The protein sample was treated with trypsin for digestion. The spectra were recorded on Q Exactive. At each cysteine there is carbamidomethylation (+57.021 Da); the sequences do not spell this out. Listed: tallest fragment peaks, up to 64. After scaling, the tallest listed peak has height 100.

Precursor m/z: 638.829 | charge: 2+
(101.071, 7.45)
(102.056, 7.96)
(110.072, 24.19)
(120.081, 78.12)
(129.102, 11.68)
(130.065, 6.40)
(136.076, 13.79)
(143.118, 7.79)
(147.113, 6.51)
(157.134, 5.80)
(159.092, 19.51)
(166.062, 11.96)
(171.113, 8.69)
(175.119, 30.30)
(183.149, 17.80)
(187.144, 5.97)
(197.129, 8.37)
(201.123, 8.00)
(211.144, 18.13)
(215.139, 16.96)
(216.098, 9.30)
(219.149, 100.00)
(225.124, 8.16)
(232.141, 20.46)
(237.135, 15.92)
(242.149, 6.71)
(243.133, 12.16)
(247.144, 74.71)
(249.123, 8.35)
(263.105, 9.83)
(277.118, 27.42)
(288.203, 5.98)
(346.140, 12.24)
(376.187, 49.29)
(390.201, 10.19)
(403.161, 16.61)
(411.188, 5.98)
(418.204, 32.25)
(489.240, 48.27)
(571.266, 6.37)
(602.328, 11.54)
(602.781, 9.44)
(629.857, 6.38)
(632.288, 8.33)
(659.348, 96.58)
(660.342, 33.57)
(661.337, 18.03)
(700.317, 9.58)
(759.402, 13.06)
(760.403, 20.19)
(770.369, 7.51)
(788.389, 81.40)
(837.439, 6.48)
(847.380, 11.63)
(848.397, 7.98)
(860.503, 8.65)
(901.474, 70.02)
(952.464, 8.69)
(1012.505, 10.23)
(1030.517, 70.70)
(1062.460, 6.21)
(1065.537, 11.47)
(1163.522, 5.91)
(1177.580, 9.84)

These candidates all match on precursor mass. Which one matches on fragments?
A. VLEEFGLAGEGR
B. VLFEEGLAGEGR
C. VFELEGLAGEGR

VFELEGLAGEGR, option C. The b and y ion matches total 7 for A, 8 for B and 12 for C.

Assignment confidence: secure, 99%
Ion assignments: 102.056 -> Imm-E; 120.081 -> Imm-F; 143.118 -> internal GL-CO; 171.113 -> internal GL; 175.119 -> y(1); 215.139 -> internal EL-CO; 219.149 -> a(2); 225.124 -> internal EL-H2O; 232.141 -> y(2); 242.149 -> internal GLA; 243.133 -> internal EL; 247.144 -> b(2); 249.123 -> internal FE-CO; 277.118 -> internal FE; 376.187 -> b(3); 390.201 -> internal FEL; 418.204 -> y(4); 489.240 -> y(5); 602.328 -> y(6); 659.348 -> y(7); 788.389 -> y(8); 901.474 -> y(9); 1012.505 -> y(10)-H2O; 1030.517 -> y(10); 1177.580 -> y(11)